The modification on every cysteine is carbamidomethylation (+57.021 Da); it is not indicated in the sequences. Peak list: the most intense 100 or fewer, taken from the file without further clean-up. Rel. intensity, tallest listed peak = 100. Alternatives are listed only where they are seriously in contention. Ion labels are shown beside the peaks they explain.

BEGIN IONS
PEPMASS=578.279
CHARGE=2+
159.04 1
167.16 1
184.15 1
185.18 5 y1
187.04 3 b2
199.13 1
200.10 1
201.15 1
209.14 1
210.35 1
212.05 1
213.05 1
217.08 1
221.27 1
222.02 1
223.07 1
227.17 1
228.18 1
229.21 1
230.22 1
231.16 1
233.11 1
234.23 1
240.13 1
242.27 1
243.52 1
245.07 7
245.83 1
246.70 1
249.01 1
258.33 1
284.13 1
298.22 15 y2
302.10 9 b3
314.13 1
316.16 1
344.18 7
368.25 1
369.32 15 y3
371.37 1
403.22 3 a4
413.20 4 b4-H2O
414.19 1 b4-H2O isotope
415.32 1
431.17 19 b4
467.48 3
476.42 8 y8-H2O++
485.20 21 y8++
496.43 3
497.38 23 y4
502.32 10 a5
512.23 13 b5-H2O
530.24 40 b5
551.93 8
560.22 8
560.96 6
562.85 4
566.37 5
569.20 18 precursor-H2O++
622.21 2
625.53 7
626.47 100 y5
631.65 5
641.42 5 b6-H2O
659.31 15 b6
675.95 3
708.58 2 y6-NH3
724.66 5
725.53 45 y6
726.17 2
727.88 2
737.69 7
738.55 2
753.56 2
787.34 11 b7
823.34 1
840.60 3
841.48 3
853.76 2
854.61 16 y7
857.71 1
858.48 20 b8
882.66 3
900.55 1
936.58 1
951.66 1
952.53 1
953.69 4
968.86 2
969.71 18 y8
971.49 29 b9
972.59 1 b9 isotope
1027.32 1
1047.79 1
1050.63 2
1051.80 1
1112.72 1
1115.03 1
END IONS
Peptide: DADEVEQALR[+10.0083]
P(correct): 99%
Next best: nothing close
Chemical formula: C40[13C]6H76N10[15N]4O20 | Monoisotopic mass: 1154.5443 Da | Bonds covered: 8 of 9 | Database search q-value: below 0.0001 | Protein match: NH(3)-dependent NAD(+) synthetase (nadE, A6QIE0) | Protein positions: 89-98 | Species: Staphylococcus aureus | Neutral mass: 1154.543 Da

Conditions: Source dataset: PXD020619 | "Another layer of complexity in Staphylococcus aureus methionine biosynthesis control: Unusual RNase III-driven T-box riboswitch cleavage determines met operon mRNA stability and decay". Taxon: Staphylococcus aureus subsp. aureus str. Newman. Cleaved with trypsin. Low-resolution MS/MS; allow 0.5 m/z on fragment masses.